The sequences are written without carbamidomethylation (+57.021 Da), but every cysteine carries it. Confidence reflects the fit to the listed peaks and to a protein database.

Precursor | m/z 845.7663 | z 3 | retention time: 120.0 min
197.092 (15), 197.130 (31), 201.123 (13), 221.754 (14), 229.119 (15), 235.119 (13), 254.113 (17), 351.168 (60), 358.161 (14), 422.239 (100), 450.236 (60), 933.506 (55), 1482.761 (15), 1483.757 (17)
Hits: {"VN(-17.03)GPVVDIEFPHDSIPDIYNALK": "40%"}
Fragment assignments: 933.506 y(8), 1482.761 y(13), 197.092 b(2), 254.113 b(3), 351.168 b(4), 450.236 b(5), 422.239 a(5), 197.130 int(PV), 201.123 int(SI), 229.119 int(DI), 235.119 int(PH), 358.161 int(DIE), 1483.757 y(13) 13C

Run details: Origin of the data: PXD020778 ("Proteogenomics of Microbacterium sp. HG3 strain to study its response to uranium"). Sample species: Microbacterium sp. Conditions of this sample: strain: HG3. Proteolysis: trypsin. The data come from Q Exactive HF.